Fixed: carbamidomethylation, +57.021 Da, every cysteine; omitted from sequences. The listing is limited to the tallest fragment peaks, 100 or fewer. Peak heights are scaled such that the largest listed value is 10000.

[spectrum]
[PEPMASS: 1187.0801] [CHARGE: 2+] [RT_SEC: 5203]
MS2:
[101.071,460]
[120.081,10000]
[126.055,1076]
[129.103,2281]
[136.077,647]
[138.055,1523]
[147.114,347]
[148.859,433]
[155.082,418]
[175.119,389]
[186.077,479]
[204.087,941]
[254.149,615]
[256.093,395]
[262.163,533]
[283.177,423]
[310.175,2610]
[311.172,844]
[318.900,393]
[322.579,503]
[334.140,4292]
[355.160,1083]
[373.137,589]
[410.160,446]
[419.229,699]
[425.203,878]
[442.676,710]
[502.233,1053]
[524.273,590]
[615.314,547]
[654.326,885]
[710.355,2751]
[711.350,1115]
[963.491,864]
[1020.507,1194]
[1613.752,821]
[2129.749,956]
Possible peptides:
- ADFIQSVSVSSTMGPGVWVDYK (confidence 90%)
Calculated mass: 2372.1358 Da
Share of listed intensity explained: 66%
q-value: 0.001
Neutral mass: 2372.146 Da
Explained peaks: 101.071 immonium Q; 120.081 immonium F; 129.103 y1-H2O; 136.077 immonium Y; 147.114 y1; 155.082 GP internal; 254.149 PGV internal; 310.175 y2; 311.172 GPGV internal; 334.140 b3; 425.203 y3; 524.273 y4; 654.326 PGVWVD internal; 710.355 y5; 963.491 y8; 1020.507 y9

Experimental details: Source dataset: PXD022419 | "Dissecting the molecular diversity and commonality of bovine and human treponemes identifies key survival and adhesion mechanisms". Sample details: organism: Treponema sp. T19; material: cell pellet. The protease here was trypsin. Acquisition was done on Q Exactive.